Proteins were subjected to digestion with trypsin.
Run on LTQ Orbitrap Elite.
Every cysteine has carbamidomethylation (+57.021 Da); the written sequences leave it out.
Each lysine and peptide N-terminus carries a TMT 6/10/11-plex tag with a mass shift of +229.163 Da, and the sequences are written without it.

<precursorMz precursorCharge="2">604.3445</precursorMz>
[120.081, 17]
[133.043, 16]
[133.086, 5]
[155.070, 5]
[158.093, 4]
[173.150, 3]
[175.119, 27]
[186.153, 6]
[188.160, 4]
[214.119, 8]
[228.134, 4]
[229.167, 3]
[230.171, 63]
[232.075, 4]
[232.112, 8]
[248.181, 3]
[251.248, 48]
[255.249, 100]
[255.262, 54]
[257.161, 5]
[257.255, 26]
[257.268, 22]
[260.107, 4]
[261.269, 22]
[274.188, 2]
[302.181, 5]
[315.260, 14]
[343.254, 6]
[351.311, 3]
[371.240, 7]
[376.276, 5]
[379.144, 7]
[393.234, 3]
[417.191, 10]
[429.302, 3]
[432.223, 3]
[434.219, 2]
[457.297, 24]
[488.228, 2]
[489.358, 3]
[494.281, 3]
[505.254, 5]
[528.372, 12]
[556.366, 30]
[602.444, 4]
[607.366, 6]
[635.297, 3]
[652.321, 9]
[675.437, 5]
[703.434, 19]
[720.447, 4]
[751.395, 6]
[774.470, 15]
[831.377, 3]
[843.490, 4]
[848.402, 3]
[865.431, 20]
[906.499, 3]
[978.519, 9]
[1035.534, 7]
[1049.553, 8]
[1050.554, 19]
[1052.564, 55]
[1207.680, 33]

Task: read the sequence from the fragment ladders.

Converting the precursor at m/z 604.3445 (2+) to neutral mass gives 1206.674 Da.

The y series is read from the C-terminus and starts from water plus a proton (19.018):
y1 175.119: +156.101 = R
y2 274.188: +99.069 = V
y3 434.219: +160.031 = C(+57.02)
y4 505.254: +71.035 = A
y5 652.321: +147.067 = F
y6 751.395: +99.074 = V
y7 865.431: +114.036 = N
Gap between the last y ion and the whole peptide (MH+): 342.25 = L/I with the terminal +229.16

From a start of one proton (1.007), the b ions read from the N-terminal end:
b1 343.254: +342.247 = L/I with the terminal +229.16
b2 457.297: +114.043 = N
b3 556.366: +99.069 = V
b4 703.434: +147.068 = F
b5 774.470: +71.036 = A
The last b ion falls 415.20 short of MH+ minus water, which corresponds to an unassigned stretch

We match the spectrum to LNVFACVR, calculated mass 1206.675 Da. The masses do not tell L from I, so that choice is not read from the ladders.

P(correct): 0.99
Fragment annotation:
120.081: immonium F
133.043: immonium C(cam)
158.093: y1-NH3
175.119: y1
230.171: cleaved tag
257.161: y2-NH3
274.188: y2
315.260: a1
343.254: b1
379.144: FAC internal
417.191: y3-NH3
429.302: a2
432.223: NVFA internal
434.219: y3
457.297: b2
488.228: y4-NH3
505.254: y4
528.372: a3
556.366: b3
635.297: y5-NH3
652.321: y5
675.437: a4
703.434: b4
751.395: y6
774.470: b5
848.402: y7-NH3
865.431: y7
1207.680: parent